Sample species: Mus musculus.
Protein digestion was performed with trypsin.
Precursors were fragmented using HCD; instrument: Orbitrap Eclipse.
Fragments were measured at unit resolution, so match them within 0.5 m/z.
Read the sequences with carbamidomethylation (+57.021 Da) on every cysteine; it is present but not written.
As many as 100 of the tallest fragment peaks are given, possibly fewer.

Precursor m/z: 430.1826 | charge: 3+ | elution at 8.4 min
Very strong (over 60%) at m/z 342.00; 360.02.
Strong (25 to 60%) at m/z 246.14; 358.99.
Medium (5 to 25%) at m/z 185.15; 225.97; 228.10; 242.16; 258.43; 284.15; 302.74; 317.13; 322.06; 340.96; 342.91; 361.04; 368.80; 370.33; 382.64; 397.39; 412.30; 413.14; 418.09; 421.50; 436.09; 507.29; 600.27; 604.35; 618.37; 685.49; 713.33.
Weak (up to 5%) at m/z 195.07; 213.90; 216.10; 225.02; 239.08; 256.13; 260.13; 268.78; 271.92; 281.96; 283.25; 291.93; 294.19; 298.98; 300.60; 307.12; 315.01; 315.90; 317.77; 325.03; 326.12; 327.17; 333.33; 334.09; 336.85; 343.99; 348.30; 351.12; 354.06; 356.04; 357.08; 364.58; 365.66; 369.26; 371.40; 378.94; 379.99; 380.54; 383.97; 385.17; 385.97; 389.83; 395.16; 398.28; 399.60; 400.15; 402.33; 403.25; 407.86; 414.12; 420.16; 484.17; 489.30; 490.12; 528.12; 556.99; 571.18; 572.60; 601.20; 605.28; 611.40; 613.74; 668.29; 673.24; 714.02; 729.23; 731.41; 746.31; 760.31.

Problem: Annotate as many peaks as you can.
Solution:
* 507.29 = y4
* 604.35 = y5 +P
* 302.74 = y5²⁺
* 360.02 = y6²⁺ +N
* 195.07 = b2 +GH
* 369.26 = b4 +SS
* 185.15 = b4²⁺
* 484.17 = b5 +D
* 571.18 = b6 +S
* 685.49 = b7 +N
* 317.13 = y2-H2O
* 605.28 = y5 M+1

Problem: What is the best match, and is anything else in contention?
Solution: {"GHSSDSNPATCR": "99%"}

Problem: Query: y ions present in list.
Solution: y4, y5 and y6.

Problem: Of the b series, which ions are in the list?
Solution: b2, b4, b5, b6 and b7.

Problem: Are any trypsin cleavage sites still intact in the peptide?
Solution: There are none.

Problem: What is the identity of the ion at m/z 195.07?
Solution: The ion at m/z 195.07 is b2, corresponding to the first 2 residues (GH), charge 1+.